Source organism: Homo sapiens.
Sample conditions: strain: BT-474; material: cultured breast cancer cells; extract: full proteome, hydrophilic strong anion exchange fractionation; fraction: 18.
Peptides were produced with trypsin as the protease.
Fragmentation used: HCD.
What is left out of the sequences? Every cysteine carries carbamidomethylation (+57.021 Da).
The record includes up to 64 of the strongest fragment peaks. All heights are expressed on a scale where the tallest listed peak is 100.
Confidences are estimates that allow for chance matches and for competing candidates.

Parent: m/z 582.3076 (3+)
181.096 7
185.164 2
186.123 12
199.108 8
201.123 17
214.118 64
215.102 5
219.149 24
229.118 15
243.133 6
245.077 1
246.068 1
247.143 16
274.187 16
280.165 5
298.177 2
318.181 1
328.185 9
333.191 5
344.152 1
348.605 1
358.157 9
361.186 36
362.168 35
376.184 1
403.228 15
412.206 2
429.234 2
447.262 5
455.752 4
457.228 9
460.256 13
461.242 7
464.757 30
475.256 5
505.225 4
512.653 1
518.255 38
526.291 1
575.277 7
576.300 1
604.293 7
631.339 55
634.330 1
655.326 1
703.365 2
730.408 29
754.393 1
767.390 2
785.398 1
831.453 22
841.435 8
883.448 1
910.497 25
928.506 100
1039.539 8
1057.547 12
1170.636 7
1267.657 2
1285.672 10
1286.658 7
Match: [+43.0058]-AVFVDLEPTVIDEVR (99%)
Modifications: carbamylation on the N-terminus; Calculated monoisotopic mass: 1743.9043 Da; Intensity explained: 92%; Bond coverage: 12 of 14; Stretches of unproven order: A1-V2, V14-R15
Peak labels: 181.10 [internal-PT-H2O] | 186.12 [a2+] | 199.11 [internal-PT] | 201.12 [internal-TV] | 214.12 [b2+] | 215.10 [internal-VD] | 219.15 [internal-VF-CO] | 229.12 [internal-DL] | 243.13 [internal-LE] | 245.08 [internal-DE] | 247.14 [internal-VF] | 274.19 [y2+] | 280.17 [internal-PTV-H2O] | 298.18 [internal-PTV] | 328.19 [internal-VDL] | 333.19 [a3+] | 358.16 [internal-DLE] | 361.19 [b3+] | 362.17 [internal-FVD] | 403.23 [y3+] | 429.23 [internal-TVID] | 455.75 [y8-H2O++] | 457.23 [internal-VDLE] | 460.26 [b4+] | 461.24 [internal-VFVD] | 464.76 [y8++] | 475.26 [internal-FVDL] | 518.26 [y4+] | 575.28 [b5+] | 576.30 [precursor-H2O+++] | 631.34 [y5+] | 634.33 [y11-H2O++] | 655.33 [internal-PTVIDE] | 730.41 [y6+] | 831.45 [y7+] | 910.50 [y8-H2O+] | 928.51 [y8+] | 1039.54 [y9-H2O+] | 1057.55 [y9+] | 1170.64 [y10+] | 1267.66 [y11-H2O+]